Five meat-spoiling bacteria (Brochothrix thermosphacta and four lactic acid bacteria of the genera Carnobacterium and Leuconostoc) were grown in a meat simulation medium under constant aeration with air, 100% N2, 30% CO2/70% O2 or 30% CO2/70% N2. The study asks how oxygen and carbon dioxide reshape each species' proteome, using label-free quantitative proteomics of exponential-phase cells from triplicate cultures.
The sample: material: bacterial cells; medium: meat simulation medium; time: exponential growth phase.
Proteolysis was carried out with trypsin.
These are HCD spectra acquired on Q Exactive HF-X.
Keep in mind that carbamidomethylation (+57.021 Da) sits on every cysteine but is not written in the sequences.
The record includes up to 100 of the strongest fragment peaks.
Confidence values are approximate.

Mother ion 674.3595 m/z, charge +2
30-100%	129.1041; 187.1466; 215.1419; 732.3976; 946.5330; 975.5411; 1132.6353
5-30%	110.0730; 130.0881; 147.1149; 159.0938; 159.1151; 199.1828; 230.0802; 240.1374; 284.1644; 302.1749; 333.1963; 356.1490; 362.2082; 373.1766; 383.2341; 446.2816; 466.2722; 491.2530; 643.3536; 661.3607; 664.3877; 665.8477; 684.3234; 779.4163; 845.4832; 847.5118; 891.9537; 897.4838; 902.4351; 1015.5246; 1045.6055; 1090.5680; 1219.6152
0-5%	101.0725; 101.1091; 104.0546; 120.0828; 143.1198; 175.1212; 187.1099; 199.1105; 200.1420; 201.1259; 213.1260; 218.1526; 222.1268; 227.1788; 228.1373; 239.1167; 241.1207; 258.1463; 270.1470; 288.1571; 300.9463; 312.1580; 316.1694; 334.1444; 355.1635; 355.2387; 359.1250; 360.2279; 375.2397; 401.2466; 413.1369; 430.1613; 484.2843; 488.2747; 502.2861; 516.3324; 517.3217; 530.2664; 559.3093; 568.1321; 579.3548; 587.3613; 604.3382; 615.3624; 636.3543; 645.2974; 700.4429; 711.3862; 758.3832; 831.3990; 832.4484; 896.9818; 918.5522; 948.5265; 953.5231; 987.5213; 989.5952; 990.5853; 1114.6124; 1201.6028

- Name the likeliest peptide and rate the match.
    KEDPVDFALWK | 0.99

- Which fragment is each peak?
  101.11	a1
120.08	immonium F
129.10	y1-18
130.09	y1-17
147.11	y1
159.09	immonium W
240.14	b2-18
241.12	b2-17
258.15	b2
312.16	int DPV
316.17	y2-17
333.20	y2
334.14	int DFA
355.16	b3-18
356.15	b3-17
373.18	b3
446.28	y3
488.27	y8(2+)
517.32	y4
530.27	int PVDFA
643.35	int PVDFAL
664.39	y5
665.85	p-17(2+)
684.32	b6
779.42	y6
831.40	b7
902.44	b8
975.54	y8
987.52	a9
1015.52	b9
1090.57	y9
1201.60	b10
1219.62	y10
Probable second peptide in the scan: TISVTLAGIEGSAK [z=2] - b2 215.14, y2 218.15, b3 302.17, y4 362.21, b4 401.25, y5 491.25, y6 604.34, y7 661.36, y8 732.40, y9 845.48, y10 946.53, y11 1045.61, y12 1132.64